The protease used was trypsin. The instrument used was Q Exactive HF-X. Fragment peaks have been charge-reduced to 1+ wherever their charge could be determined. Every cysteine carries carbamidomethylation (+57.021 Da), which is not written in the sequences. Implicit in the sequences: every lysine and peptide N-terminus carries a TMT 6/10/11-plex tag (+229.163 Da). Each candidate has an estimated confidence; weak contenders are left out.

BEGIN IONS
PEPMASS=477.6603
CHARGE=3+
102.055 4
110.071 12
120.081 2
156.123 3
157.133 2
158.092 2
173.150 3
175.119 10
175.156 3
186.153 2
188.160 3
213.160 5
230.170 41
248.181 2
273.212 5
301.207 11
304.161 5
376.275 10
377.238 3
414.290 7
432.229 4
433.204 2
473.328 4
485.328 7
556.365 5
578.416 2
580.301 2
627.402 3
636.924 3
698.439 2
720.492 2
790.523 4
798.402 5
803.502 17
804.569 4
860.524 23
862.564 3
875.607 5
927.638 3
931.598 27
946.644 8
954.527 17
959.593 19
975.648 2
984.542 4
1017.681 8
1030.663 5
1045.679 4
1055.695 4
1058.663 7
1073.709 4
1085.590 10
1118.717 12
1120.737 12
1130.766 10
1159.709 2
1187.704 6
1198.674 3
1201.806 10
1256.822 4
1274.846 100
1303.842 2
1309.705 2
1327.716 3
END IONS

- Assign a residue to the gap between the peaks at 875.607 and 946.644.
  For a gap of 71.037, the match is alanine (A), with residue mass 71.037.

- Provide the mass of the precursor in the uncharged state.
  (m/z − 1.00728) × 3 = 1429.959 Da.

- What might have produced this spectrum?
  ALAAAAKK - 99%

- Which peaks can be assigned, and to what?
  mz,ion
230.170,tag ion
273.212,a1
301.207,b1
376.275,y1
414.290,b2
485.328,b3
556.365,b4
627.402,b5
698.439,b6
804.569,y3
875.607,y4
946.644,y5
1017.681,y6
1055.695,b7
1130.766,y7

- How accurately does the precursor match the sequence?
  Against the calculated m/z of 477.6602, the error is +0.1 ppm.

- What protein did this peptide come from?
  Myosin-11 (MYH11, P35749), residues 1613 to 1620; it is shared, with other genes numbering 1.

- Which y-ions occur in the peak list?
  y1, y3, y4, y5, y6 and y7.